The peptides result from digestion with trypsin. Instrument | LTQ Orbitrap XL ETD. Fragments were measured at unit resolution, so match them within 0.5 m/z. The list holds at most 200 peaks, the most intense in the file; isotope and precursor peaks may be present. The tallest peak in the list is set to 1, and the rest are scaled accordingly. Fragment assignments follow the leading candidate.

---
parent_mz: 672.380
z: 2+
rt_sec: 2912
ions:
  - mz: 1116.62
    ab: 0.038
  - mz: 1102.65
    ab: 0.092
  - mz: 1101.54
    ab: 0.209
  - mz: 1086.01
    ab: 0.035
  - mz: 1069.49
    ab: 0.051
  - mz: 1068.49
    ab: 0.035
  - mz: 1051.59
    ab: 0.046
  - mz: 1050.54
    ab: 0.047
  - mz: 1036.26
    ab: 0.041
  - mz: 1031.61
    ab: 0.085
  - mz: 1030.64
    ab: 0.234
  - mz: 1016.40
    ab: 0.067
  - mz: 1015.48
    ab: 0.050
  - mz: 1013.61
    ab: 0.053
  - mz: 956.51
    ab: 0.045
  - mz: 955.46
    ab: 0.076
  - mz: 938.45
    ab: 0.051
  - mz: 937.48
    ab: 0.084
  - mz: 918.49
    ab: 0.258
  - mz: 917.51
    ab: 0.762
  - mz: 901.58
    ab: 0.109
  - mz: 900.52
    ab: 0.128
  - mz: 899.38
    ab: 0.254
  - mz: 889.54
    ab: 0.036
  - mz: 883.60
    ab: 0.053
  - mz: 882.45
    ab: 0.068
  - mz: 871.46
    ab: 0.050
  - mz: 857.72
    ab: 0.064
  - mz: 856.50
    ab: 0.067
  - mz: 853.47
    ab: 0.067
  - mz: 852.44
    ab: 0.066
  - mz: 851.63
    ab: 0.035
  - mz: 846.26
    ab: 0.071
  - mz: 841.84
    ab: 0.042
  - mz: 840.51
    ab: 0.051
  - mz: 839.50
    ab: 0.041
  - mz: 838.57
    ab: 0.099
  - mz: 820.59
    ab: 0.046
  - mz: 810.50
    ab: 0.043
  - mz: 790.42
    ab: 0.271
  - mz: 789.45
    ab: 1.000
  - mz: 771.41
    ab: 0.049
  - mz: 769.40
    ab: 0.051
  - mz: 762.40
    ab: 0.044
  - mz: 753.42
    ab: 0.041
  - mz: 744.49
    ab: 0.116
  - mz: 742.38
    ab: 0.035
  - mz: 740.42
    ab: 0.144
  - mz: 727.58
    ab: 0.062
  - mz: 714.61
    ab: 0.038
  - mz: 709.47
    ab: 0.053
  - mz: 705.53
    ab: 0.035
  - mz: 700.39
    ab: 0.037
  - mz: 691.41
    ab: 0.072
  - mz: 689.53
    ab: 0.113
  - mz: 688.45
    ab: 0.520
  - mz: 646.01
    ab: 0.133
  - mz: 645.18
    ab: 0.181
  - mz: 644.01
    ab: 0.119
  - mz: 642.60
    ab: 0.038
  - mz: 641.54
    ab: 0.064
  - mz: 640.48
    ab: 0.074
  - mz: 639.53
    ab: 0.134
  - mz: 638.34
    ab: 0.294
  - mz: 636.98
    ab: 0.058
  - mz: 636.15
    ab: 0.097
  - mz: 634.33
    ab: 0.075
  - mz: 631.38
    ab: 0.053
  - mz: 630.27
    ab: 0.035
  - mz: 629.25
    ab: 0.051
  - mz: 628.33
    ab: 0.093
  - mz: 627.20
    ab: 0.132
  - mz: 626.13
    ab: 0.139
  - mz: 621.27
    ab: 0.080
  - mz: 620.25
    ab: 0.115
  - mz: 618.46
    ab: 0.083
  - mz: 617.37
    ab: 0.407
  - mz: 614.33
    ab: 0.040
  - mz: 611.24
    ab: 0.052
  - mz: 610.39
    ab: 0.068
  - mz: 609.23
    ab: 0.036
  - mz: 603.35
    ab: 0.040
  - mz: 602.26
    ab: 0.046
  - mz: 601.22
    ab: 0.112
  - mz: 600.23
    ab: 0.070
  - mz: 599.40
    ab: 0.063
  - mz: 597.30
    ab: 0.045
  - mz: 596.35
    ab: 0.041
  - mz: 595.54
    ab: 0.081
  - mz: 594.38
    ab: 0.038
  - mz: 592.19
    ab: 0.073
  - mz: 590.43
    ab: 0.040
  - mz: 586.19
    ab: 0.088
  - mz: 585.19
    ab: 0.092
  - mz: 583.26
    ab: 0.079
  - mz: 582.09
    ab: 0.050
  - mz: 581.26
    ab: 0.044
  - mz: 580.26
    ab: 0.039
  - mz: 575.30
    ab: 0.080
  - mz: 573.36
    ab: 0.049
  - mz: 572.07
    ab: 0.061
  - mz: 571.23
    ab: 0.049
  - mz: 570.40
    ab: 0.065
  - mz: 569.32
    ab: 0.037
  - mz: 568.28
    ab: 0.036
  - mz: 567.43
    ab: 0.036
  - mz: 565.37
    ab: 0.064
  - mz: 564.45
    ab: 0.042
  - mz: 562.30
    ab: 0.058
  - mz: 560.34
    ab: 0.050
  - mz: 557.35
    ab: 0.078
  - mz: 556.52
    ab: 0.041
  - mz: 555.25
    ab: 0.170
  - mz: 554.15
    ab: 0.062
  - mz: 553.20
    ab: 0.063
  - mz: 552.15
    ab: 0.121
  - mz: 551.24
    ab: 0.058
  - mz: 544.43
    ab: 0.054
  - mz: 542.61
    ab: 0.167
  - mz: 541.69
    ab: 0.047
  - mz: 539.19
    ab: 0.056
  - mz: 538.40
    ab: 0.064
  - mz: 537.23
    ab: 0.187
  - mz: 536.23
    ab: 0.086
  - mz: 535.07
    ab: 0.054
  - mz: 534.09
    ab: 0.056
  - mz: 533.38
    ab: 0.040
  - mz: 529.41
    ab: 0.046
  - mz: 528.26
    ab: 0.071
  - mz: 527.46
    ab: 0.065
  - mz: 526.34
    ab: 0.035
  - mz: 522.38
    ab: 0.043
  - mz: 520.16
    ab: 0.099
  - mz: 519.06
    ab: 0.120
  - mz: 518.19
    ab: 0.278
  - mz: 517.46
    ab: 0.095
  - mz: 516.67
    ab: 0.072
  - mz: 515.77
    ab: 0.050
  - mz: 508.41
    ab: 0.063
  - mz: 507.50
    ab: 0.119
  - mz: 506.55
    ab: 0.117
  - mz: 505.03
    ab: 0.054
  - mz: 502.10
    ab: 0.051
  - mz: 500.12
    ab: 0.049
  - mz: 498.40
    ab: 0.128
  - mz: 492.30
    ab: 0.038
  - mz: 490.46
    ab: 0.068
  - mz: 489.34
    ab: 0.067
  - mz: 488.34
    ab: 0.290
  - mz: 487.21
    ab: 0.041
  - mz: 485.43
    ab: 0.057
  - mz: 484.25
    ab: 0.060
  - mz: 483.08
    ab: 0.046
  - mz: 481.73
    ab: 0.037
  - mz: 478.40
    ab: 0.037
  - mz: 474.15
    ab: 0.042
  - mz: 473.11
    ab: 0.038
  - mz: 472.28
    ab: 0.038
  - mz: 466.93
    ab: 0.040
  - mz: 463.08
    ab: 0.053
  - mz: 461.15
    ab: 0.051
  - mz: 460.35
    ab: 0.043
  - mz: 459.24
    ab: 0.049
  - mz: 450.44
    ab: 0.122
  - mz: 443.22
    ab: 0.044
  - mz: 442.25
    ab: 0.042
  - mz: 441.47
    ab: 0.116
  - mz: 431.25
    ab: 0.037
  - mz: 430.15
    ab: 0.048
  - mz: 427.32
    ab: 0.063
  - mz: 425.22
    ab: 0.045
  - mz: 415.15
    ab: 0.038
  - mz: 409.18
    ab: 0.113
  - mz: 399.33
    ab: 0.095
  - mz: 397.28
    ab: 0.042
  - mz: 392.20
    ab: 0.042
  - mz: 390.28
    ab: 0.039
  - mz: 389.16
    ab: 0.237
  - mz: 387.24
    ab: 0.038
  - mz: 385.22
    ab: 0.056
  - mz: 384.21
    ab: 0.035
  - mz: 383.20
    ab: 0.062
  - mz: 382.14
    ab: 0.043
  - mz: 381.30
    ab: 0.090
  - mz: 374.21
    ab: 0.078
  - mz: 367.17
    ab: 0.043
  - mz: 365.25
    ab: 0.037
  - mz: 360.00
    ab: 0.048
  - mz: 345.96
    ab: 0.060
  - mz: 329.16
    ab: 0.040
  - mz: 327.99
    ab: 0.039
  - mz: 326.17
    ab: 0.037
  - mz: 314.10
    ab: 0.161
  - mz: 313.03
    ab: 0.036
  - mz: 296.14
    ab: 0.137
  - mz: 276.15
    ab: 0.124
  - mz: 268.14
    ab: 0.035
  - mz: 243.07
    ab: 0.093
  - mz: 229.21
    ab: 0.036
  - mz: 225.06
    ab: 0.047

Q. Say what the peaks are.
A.
mz,ion
276.15,y_2+
389.16,y_3+
488.34,y_4+
617.37,y_5+
688.45,y_6+
789.45,y_7+
917.51,y_8+
1030.64,y_9+
1101.54,y_10+
243.07,b_2+
314.10,b_3+
427.32,b_4+
555.25,b_5+
856.50,b_8+
771.41,y_7-H2O+
296.14,b_3-H2O+
409.18,b_4-H2O+
537.23,b_5-H2O+
638.34,b_6-H2O+
937.48,b_9-H2O+
1050.54,b_10-H2O+
399.33,a_4+
390.28,y_3+ isotope
489.34,y_4+ isotope
618.46,y_5+ isotope
639.53,b_6-H2O+ isotope
689.53,y_6+ isotope
790.42,y_7+ isotope
918.49,y_8+ isotope
1031.61,y_9+ isotope
1102.65,y_10+ isotope

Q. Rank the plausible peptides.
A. {"ELALQTAEVITR": 0.99}

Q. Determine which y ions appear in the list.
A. y2, y3, y4, y5, y6, y7, y8, y9 and y10.

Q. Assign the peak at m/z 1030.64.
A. The signal at m/z 1030.64 corresponds to y_9+, namely the last 9 residues (LQTAEVITR), charge 1+.